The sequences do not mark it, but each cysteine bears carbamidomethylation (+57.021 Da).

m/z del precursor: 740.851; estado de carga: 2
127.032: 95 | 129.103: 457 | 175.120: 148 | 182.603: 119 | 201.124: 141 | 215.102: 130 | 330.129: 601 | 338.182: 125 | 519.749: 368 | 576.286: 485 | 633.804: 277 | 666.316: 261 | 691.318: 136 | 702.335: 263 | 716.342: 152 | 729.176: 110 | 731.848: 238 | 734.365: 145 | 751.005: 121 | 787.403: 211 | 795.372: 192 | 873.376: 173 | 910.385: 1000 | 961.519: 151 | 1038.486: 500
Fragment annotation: y1 = 175.120, y2 = 338.182, y5 = 666.316, y6 = 795.372, y7 = 910.385, y8 = 1038.486, y8^2 = 519.749, y9^2 = 576.286, y10^2 = 633.804, y11^2 = 691.318, b2 = 215.102, b3 = 330.129, precursor-H2O^2 = 731.848
Putative IDs:
1. VDDLKDEAEQYR (99%)
Modified residues: none
Formula: C62H97N17O25
Calculated monoisotopic mass: 1479.6842 Da
From protein: Splicing factor 3B subunit 1 (SF3B1, O75533)
Protein positions: 854-865
Taxon: Homo sapiens
Peptide ends: one end was not made by the enzyme
Residues whose order the peaks leave open: A8-Q10

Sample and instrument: Organism: Homo sapiens. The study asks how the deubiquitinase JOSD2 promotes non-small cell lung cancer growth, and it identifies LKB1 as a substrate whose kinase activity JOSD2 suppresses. Sample conditions: material: cell lysate affinity pull-down. Protein cleavage by trypsin. Instrument used: Q Exactive Plus. Fragmentation used: HCD.